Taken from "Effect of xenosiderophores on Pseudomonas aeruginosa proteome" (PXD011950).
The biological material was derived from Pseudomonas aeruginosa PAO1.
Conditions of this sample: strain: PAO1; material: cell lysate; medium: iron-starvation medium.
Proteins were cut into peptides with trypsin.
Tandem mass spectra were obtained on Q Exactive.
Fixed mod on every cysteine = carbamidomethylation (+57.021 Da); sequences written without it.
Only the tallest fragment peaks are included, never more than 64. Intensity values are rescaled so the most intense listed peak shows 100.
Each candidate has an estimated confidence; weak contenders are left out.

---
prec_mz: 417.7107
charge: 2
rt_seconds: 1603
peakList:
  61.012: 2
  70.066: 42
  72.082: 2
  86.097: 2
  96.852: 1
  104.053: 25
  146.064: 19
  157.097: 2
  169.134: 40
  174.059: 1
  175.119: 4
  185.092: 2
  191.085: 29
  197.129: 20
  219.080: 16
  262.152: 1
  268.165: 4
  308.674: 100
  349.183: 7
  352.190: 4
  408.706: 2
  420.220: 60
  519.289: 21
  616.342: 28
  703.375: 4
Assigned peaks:
308.674  y(6)^2+
420.220  y(4)
70.066  Imm-P
169.134  PV-CO internal
191.085  a(2)
616.342  y(6)
104.053  Imm-M
519.289  y(5)
197.129  PV internal
219.080  b(2)
349.183  y(3)
703.375  y(7)
352.190  y(7)^2+
175.119  y(1)
268.165  PVA internal
408.706  p-H2O^2+
72.082  Imm-V
157.097  SP-CO internal
185.092  SP internal
262.152  y(2)
Candidates, best first:
* MSPVASSR	99%
Modified residues: none
Elemental formula: C33H59N11O12S
Calculated mass: 833.4065 Da
Mass error: +0.4 ppm
Matched intensity: 94%
Cleavages seen: 7 of 7
Source protein: Aspartate ammonia-lyase (aspA, Q9HTD7)
Protein's organism: Pseudomonas aeruginosa